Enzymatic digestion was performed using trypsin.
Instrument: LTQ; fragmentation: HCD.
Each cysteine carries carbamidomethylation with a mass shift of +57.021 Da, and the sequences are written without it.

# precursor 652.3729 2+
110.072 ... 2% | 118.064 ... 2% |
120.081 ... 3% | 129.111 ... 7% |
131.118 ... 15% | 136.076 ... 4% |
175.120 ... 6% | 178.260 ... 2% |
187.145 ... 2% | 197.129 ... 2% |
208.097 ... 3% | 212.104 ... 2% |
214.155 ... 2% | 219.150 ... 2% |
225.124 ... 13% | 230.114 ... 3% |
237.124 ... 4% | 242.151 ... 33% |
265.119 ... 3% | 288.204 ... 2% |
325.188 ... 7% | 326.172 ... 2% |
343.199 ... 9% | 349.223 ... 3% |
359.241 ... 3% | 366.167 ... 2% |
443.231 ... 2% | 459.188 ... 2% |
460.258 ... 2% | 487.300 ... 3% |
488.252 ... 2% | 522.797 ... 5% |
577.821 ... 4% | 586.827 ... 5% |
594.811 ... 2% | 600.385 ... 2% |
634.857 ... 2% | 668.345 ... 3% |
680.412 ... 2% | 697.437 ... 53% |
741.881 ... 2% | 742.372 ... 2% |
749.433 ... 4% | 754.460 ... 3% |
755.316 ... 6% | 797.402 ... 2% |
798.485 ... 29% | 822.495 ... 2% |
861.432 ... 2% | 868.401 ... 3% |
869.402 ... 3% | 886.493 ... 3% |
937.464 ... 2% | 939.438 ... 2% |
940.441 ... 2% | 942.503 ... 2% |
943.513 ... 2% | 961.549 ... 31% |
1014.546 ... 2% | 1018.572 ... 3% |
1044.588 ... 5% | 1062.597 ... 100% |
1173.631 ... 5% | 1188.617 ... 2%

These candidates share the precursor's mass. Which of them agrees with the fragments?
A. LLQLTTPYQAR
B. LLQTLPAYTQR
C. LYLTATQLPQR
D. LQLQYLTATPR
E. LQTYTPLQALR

(E)
Number of matched b and y ions: 1 for A, 1 for B, 1 for C, 3 for D and 12 for E.

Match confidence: very strong, 99%
Annotation: y9 at 1062.597 | y6 at 697.437 | b2 at 242.151 | y8 at 961.549 | y7 at 798.485 | b2-NH3 at 225.124 | b3 at 343.199 | b3-H2O at 325.188 | y1 at 175.120 | y9-H2O at 1044.588 | y10-NH3 at 1173.631 | y10-H2O^2 at 586.827 | y9-H2O^2 at 522.797 | imm(Y) at 136.076 | int. TY-CO at 237.124 | y6^2 at 349.223 | y4 at 487.300 | int. TY at 265.119 | y3 at 359.241 | int. QT at 230.114 | a2 at 214.155 | y6-NH3 at 680.412 | int. QT-H2O at 212.104 | b3-NH3 at 326.172 | y5 at 600.385 | b4-H2O at 488.252 | int. TYT at 366.167 | y2 at 288.204